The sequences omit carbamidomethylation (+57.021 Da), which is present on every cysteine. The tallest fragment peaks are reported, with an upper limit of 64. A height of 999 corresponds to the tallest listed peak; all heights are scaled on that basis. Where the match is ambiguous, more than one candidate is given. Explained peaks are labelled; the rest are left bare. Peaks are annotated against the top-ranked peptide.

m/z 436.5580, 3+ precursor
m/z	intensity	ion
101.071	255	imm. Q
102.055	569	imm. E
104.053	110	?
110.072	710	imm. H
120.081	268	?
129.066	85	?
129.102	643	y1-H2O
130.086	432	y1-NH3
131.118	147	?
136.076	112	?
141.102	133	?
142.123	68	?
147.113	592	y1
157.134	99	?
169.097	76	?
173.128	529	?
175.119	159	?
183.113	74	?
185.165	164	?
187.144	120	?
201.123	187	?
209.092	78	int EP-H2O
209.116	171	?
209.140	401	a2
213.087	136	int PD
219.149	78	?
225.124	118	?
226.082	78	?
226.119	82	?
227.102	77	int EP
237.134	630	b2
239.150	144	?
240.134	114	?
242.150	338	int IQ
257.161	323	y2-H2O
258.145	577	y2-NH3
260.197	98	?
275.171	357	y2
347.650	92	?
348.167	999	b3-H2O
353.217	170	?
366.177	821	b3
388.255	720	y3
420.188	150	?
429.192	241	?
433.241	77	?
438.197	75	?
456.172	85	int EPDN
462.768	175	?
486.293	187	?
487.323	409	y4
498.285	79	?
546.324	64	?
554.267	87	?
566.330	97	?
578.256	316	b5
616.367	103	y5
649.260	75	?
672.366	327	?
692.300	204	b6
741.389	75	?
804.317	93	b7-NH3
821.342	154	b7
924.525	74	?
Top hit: HVEPDNEVIQK - very strong
Modifications: none
Theoretical neutral mass: 1306.6517 Da
Intensity explained: 66%
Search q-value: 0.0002

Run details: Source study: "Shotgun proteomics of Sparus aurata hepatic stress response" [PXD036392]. This sample is of Sparus aurata origin. Conditions of this sample: material: liver; trial: hypoxia; time: 48 h. Digest: trypsin. MS used: Q Exactive.